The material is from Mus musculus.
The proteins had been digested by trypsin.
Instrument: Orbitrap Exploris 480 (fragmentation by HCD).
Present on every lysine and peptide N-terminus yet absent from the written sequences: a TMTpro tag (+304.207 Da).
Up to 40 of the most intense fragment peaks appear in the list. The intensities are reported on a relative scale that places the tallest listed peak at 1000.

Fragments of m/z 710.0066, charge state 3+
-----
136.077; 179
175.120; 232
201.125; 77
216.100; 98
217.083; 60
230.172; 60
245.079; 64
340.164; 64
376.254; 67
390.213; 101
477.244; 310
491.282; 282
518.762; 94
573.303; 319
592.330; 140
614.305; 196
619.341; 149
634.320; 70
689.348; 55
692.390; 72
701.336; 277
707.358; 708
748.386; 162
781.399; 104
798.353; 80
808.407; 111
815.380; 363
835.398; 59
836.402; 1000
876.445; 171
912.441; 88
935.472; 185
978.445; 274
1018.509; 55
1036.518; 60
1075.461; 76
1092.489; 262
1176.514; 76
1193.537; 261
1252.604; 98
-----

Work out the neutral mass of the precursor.
Subtract 1.00728 from the m/z and multiply the result by 3: 2126.998 Da.

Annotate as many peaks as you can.
175.120	y1 +R
390.213	y3 +SQ
477.244	y4 +S
614.305	y5 +H
701.336	y6 +S
815.380	y7 +N
978.445	y8 +Y
1092.489	y9 +N
1193.537	y10 +T
491.282	b2 +GE
592.330	b3 +T
707.358	b4 +D
836.402	b5 +E
935.472	b6 +V
1036.518	b7 +T
798.353	y7-NH3
1075.461	y9-NH3
1176.514	y10-NH3
689.348	b4-H2O
1018.509	b7-H2O
808.407	a5
201.125	int VT
216.100	int TN
217.083	int TD
245.079	int DE
136.077	imm(Y)

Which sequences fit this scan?
GETDEVTNYNSHSSQR (very strong)

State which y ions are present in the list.
y1, y3, y4, y5, y6, y7, y8, y9 and y10.